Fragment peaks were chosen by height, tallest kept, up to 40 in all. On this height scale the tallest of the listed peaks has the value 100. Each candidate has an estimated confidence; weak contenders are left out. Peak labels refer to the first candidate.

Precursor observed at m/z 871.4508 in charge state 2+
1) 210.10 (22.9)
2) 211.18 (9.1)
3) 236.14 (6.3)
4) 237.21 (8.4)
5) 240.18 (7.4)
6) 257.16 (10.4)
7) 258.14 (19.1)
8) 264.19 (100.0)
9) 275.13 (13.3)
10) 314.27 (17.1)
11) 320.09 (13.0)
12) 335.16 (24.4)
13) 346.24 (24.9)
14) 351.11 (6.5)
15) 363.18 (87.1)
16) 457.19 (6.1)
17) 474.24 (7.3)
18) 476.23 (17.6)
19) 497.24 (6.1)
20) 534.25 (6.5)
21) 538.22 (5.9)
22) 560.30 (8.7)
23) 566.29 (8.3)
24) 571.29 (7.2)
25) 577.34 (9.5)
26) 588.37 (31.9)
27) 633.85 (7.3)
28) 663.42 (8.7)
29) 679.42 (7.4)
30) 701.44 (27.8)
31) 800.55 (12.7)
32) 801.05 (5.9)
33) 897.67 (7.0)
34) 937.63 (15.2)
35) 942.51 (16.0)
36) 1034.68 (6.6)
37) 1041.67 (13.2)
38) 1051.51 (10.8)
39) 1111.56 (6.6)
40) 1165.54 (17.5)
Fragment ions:
  275.13 y2+
  346.24 y3+
  474.24 y4+
  588.37 y5+
  701.44 y6+
  800.55 y7+
  937.63 y8+
  1051.51 y9+
  1165.54 y10+
  633.85 y11++
  264.19 b2+
  363.18 b3+
  476.23 b4+
  577.34 b5+
  942.51 b8+
  1041.67 b9+
  257.16 y2-H2O+
  258.14 y2-NH3+
  457.19 y4-NH3+
  571.29 y5-NH3+
  1034.68 y9-NH3+
  236.14 a2+
  335.16 a3+
  663.42 a6+
ID: [Carbamyl]-GYVLTNNHVINQAQK
ID confidence: highly likely, 90%
Modifications: carbamylation on the N-terminus
Elemental formula: C75H120N24O24
Calculated mass: 1740.8907 Da
Mass error: -2.1 ppm
Share of listed intensity explained: 77%
Bonds covered: 12 of 14
Observed mass: 1740.887 Da

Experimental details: The proteins had been digested by trypsin. Frag. method: HCD. Low-resolution MS/MS; allow 0.5 m/z on fragment masses.